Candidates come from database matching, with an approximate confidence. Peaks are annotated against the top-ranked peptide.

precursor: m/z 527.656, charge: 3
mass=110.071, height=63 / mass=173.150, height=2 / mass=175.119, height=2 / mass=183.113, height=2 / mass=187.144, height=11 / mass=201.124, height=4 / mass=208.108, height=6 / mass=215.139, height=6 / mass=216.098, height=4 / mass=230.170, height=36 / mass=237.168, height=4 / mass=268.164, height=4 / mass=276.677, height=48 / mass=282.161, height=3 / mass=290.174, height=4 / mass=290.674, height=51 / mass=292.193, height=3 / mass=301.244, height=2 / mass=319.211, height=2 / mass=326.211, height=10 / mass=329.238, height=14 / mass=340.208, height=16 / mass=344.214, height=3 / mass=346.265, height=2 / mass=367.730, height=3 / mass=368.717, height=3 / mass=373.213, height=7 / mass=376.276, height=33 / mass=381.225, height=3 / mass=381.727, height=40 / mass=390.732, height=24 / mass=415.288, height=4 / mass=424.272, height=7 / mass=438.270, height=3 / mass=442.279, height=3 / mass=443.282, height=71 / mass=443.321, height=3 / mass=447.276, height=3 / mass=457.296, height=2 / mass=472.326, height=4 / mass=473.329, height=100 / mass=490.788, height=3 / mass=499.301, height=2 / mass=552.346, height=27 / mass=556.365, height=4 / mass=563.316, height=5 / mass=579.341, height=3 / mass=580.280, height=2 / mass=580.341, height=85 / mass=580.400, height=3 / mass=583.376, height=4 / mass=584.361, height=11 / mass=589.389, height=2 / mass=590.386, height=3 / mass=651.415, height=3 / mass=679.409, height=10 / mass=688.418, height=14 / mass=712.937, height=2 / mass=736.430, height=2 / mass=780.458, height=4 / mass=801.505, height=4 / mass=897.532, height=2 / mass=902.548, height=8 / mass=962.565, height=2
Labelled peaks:
- 376.276: y1
- 473.329: y2
- 237.168: y2(2+)
- 688.418: y4
- 801.505: y5
- 902.548: y6
- 329.238: b1
- 443.282: b2
- 580.341: b3
- 290.674: b3(2+)
- 679.409: b4
- 340.208: b4(2+)
- 780.458: b5
- 390.732: b5(2+)
- 447.276: b6(2+)
- 490.788: b7(2+)
- 583.376: y3-H2O
- 584.361: y3-NH3
- 563.316: b3-NH3
- 282.161: b3-NH3(2+)
- 381.727: b5-H2O(2+)
- 438.270: b6-H2O(2+)
- 962.565: b7-H2O
- 301.244: a1
- 415.288: a2
- 552.346: a3
- 651.415: a4
- 183.113: int. VT-H2O
- 187.144: int. TL-CO
- 201.124: int. VT
- 215.139: int. TL
- 216.098: int. SQ
- 110.071: immonium H
- 230.170: tag ion
Likeliest peptide: [TMT6plex]-VNHVTLSQPK[TMT6plex]
Posterior probability: 99%
Mods: a TMT 6/10/11-plex tag on the N-terminus and a TMT 6/10/11-plex tag on K10 | Theoretical neutral mass: 1579.9452 Da | Intensity explained: 82% | Bond coverage: 9 of 9 | Protein: Beta-2-microglobulin (B2M, P61769) | Species: Homo sapiens | Residues whose order the peaks leave open: none

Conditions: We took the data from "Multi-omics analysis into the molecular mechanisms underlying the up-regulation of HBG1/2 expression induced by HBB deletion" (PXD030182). This one is from Homo sapiens. Conditions of this sample: strain: HUDEP2; material: cells; mixed conditions: wild type and HBB knockout. The sample was digested using trypsin. Note that the data were acquired on LTQ Orbitrap with HCD fragmentation.